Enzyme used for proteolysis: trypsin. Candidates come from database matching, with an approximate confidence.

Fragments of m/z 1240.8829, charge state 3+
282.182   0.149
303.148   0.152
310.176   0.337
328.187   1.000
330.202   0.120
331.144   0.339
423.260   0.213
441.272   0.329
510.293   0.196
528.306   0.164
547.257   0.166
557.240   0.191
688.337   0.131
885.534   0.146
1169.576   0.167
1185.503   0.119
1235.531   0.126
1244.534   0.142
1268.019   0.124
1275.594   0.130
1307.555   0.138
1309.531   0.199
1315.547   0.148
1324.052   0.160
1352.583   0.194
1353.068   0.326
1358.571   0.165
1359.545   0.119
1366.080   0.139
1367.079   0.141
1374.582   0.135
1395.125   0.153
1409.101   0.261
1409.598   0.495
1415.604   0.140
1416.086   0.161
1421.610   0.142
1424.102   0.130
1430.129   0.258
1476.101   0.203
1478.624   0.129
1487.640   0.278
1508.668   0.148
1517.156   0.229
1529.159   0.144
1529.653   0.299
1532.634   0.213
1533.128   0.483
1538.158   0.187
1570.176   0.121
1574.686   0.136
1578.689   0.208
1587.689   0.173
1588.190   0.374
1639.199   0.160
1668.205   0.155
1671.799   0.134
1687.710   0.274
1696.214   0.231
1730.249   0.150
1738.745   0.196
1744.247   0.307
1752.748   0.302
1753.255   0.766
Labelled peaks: y3 330.202, y5 547.257, y27^2 1517.156, b3 328.187, b4 441.272, b5 528.306, b6 688.337, b24^2 1366.080, b25^2 1430.129, b26^2 1487.640, b27^2 1538.158, b28^2 1587.689, b30^2 1696.214, b31^2 1752.748, y24-NH3^2 1374.582, y27-NH3^2 1508.668, y28-H2O^2 1588.190, b3-H2O 310.176, b4-H2O 423.260, b5-H2O 510.293, b25-NH3^2 1421.610, b26-H2O^2 1478.624, b27-H2O^2 1529.159, b27-NH3^2 1529.653, b28-H2O^2 1578.689, b30-NH3^2 1687.710, b31-NH3^2 1744.247, C[Carbamidomethyl]GL internal 331.144, b31^2 isotope 1753.255
Plausible peptides:
- EVVLSC[Carbamidomethyl]PNGGSLTHTYTHIESC[Carbamidomethyl]QC[Carbamidomethyl]QDTVC[Carbamidomethyl]GLPT - 90%
Modified residues: carbamidomethylation on C6, carbamidomethylation on C22, carbamidomethylation on C24 and carbamidomethylation on C29
Formula: C153H242N44O56S4
Calculated mass: 3719.6324 Da
Share of listed intensity explained: 55%
Cleavage: one end was not made by the enzyme